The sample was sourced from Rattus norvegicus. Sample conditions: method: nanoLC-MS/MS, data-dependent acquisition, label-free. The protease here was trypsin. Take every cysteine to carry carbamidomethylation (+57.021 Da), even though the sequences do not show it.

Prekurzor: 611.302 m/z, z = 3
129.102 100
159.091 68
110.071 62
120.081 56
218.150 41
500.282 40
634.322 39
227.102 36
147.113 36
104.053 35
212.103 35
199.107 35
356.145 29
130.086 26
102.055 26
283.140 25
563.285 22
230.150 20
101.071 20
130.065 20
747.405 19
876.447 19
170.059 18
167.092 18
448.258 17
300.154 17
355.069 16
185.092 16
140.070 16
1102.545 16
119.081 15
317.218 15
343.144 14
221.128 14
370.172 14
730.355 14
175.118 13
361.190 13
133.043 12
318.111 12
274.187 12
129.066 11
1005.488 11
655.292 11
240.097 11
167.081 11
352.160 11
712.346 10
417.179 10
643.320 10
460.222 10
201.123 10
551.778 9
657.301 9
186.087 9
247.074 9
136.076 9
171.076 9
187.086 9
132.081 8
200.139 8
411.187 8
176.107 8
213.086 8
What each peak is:
147.113,y1+
218.150,y2+
317.218,y3+
448.258,y4+
563.285,y5+
634.322,y6+
747.405,y7+
876.447,y8+
1005.488,y9+
1102.545,y10+
551.778,y10++
230.150,b2+
361.190,b3+
643.320,b6+
730.355,b7+
129.102,y1-H2O+
130.086,y1-NH3+
200.139,y2-H2O+
201.123,y2-NH3+
712.346,b7-H2O+
283.140,internal-PNA
300.154,internal-LAD
318.111,internal-ADM
343.144,internal-MPN
356.145,internal-PEE
370.172,internal-PNAS
417.179,internal-ADMV
655.292,internal-PEELAD
102.055,immonium E
104.053,immonium M
Putative peptide: TKMPNASPEELADMVAK
How sure: very strong
Elemental formula: C77H130N20O27S2; Theoretical neutral mass: 1830.8856 Da; Backbone bonds with an ion: 13 of 16; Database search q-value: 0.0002; Source protein: Vitamin D-binding protein (Gc, P04276); Location: 428-444; Order not fixed by the main ion series: T1-K2, P4-A6